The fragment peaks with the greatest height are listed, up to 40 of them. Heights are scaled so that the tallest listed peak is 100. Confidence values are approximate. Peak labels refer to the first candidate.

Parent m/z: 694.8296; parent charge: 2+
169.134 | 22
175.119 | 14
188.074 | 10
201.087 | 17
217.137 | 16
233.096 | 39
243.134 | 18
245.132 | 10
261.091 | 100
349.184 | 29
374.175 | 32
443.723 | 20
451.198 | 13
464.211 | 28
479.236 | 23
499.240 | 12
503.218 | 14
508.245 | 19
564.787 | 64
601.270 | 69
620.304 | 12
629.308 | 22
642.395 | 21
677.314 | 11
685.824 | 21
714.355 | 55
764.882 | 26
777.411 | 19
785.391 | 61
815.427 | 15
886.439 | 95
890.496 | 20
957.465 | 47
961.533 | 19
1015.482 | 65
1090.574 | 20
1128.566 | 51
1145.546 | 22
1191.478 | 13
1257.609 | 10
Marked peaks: y1 (175.12) | y3 (349.18) | y4 (464.21) | y5 (601.27) | y6 (714.36) | y7 (785.39) | y8 (886.44) | y8++ (443.72) | y9 (1015.48) | y9++ (508.25) | y10 (1128.57) | y10++ (564.79) | y11 (1257.61) | y11++ (629.31) | b2 (261.09) | b3 (374.18) | b4 (503.22) | y9-H2O++ (499.24) | y11-H2O++ (620.30) | a2 (233.10) | p-H2O++ (685.82) | EL internal (243.13)
Peptide: MELETALHDSSR 99%
Mods: none
Elemental formula: C56H93N17O22S
Bond coverage: 10 of 11
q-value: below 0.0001
Probably co-isolated: EAVEAIQNSTSIK [z=2] - b2 (201.09) | y7 (777.41) | y8 (890.50) | y9 (961.53) | y10 (1090.57)

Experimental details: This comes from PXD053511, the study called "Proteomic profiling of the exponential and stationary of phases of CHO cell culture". Sample species: Cricetulus griseus. The protein sample was treated with trypsin for digestion. The instrument in this experiment was Orbitrap Eclipse; ions were fragmented by HCD.